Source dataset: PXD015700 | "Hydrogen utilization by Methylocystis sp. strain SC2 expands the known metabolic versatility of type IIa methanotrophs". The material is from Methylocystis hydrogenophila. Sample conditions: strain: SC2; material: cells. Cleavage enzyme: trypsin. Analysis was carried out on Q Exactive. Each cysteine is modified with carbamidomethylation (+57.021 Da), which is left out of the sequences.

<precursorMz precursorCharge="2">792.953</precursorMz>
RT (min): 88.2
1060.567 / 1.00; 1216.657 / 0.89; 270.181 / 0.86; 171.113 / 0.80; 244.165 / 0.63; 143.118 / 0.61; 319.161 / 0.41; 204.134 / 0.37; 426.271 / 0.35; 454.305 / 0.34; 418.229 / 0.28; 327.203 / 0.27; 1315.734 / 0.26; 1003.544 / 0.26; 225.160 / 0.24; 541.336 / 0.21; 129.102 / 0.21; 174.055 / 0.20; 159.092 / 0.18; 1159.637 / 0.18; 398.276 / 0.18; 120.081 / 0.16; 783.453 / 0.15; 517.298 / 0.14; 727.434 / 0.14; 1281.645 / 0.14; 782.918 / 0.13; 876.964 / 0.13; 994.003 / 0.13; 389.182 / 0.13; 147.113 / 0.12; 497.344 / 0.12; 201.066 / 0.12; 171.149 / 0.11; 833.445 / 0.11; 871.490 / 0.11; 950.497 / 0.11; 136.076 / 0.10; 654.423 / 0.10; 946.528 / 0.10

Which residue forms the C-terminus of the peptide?
K (lysine).

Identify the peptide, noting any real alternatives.
GLVVGVGGYELSPIPK 99%

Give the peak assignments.
y10	1060.567
y12	1216.657
b3	270.181
b2	171.113
y2	244.165
a2	143.118
b5	426.271
y4	454.305
y13	1315.734
y9	1003.544
y5	541.336
y1-H2O	129.102
y11	1159.637
a5	398.276
y7	783.453
y1	147.113
imm(Y)	136.076
y6	654.423
y8	946.528

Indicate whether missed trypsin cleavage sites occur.
None present.

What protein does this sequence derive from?
VWA domain-containing protein (F7D13_08070, A0ABX6EHZ1, Methylocystis rosea), residues 175 to 190 (not unique: other genes encoding it, 1).